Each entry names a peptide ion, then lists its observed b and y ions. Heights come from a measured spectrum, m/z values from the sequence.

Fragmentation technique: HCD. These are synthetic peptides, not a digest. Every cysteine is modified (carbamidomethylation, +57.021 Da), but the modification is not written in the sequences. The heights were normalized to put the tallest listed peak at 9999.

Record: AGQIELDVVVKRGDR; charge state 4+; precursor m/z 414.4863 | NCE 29
(129.066 | 2187) b2
(175.119 | 2296) y1
(252.138 | 69) y4++
(257.124 | 2529) b3
(277.172 | 417) y7+++
(310.194 | 1254) y8+++
(316.185 | 530) y5++
(347.167 | 203) y3
(348.537 | 606) y9+++
(365.720 | 3713) y6++
(370.208 | 702) b4
(386.231 | 731) y10+++
(415.254 | 7402) y7++
(429.246 | 353) y11+++
(464.788 | 6083) y8++
(466.940 | 677) y12+++
(499.251 | 752) b5
(503.268 | 83) y4
(522.301 | 9999) y9++
(578.844 | 8559) y10++
(612.335 | 106) b6
(643.365 | 7001) y11++
(699.907 | 2661) y12++
(727.362 | 259) b7
(730.432 | 79) y6

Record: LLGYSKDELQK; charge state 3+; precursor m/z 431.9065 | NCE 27
(147.113 | 1022) y1
(227.175 | 1045) b2
(275.171 | 325) y2
(380.714 | 259) y6++
(388.255 | 321) y3
(424.230 | 1617) y7++
(505.761 | 1041) y8++
(517.298 | 391) y4
(534.272 | 9999) y9++
(590.814 | 4814) y10++
(632.325 | 1154) y5
(760.420 | 710) y6
(847.452 | 1944) y7
(906.457 | 217) b8
(1010.515 | 124) y8
(1067.537 | 151) y9

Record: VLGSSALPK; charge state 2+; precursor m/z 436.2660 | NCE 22
(147.113 | 16) y1
(213.160 | 2856) b2
(244.166 | 746) y2
(270.181 | 141) b3
(357.213 | 34) b4
(357.250 | 47) y3
(386.732 | 560) y8++
(428.287 | 51) y4
(515.319 | 149) y5
(602.351 | 298) y6
(628.366 | 85) b7
(659.372 | 9999) y7
(772.456 | 1792) y8

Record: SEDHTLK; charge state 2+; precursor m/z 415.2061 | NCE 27
(147.113 | 6220) y1
(217.082 | 9481) b2
(260.197 | 507) y2
(613.330 | 9999) y5
(683.299 | 1032) b6

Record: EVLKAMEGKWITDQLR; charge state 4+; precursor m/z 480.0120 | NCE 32
(175.119 | 3530) y1
(208.634 | 209) y3++
(229.118 | 663) b2
(266.148 | 236) y4++
(271.171 | 521) b5++
(288.203 | 4467) y2
(316.672 | 483) y5++
(373.214 | 287) y6++
(416.262 | 8158) y3
(466.253 | 138) y7++
(525.949 | 1352) y13+++
(530.301 | 557) y8++
(531.289 | 9999) y4
(558.812 | 1842) y9++
(563.643 | 634) y14+++
(586.810 | 221) b10++
(623.333 | 1606) y10++
(632.336 | 9140) y5
(643.352 | 99) b11++
(688.853 | 1044) y11++
(724.372 | 3427) y12++
(745.420 | 4580) y6
(751.390 | 238) b13++
(788.419 | 732) y13++
(931.500 | 4235) y7
(1059.595 | 129) y8
(1116.616 | 209) y9
(1245.659 | 132) y10

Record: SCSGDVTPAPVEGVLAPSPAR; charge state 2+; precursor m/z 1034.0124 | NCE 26
(248.070 | 519) b2
(343.209 | 130) y3
(507.150 | 959) b5
(527.294 | 2313) y5
(596.838 | 328) y12++
(598.331 | 1117) y6
(606.219 | 981) b6
(632.356 | 106) y13++
(680.883 | 601) y14++
(707.266 | 2082) b7
(711.415 | 693) y7
(731.407 | 957) y15++
(804.319 | 102) b8
(867.505 | 573) y9
(875.356 | 671) b9
(996.547 | 583) y10
(1192.668 | 3210) y12
(1263.706 | 453) y13
(1356.610 | 118) b14
(1360.758 | 9999) y14
(1461.806 | 3520) y15
(1469.694 | 280) b15
(1540.731 | 597) b16
(1560.874 | 408) y16

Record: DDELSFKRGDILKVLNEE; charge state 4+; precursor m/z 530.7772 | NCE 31
(148.060 | 9999) y1
(231.061 | 3889) b2
(360.104 | 4397) b3
(473.188 | 641) b4
(577.321 | 1105) b15+++
(582.270 | 1429) b10++
(615.335 | 1832) b16+++
(630.683 | 1520) y16+++
(638.812 | 1589) b11++
(643.359 | 793) y11++
(658.349 | 2264) b17+++
(669.025 | 834) y17+++
(695.354 | 3642) b12++
(759.402 | 2844) b13++
(808.936 | 1905) b14++
(865.478 | 1991) b15++

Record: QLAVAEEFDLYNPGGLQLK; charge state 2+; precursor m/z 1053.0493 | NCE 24
(147.113 | 919) y1
(242.150 | 1052) b2
(388.255 | 1335) y3
(412.255 | 1797) b4
(483.293 | 1837) b5
(558.361 | 1146) y5
(612.335 | 2037) b6
(615.382 | 846) y6
(712.435 | 9999) y7
(741.378 | 1045) b7
(826.478 | 5395) y8
(888.446 | 1005) b8
(989.541 | 4980) y9
(1003.473 | 1225) b9
(1102.625 | 2403) y10
(1116.557 | 1788) b10
(1217.652 | 3679) y11
(1279.620 | 1075) b11
(1364.721 | 3842) y12
(1393.663 | 1506) b12
(1493.763 | 2491) y13
(1622.806 | 2522) y14
(1693.843 | 2065) y15

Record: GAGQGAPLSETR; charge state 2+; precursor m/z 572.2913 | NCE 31
(129.066 | 1097) b2
(175.119 | 354) y1
(186.087 | 1787) b3
(276.167 | 934) y2
(314.146 | 803) b4
(351.693 | 986) y6++
(405.209 | 315) y3
(442.204 | 263) b6
(479.751 | 106) y9++
(492.241 | 905) y4
(605.325 | 267) y5
(702.378 | 9999) y6
(773.415 | 1299) y7
(830.437 | 6113) y8
(958.495 | 220) y9
(1015.517 | 384) y10

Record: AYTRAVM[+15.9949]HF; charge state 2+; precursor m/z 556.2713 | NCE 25
(166.086 | 630) y1
(235.108 | 512) b2
(303.145 | 3730) y2
(405.202 | 875) b7++
(439.221 | 718) y7++
(450.181 | 1021) y3
(473.732 | 9999) b8++
(520.753 | 524) y8++
(549.249 | 425) y4
(563.294 | 345) b5
(620.286 | 440) y5
(662.362 | 2352) b6
(809.397 | 7377) b7
(877.435 | 850) y7
(946.456 | 1158) b8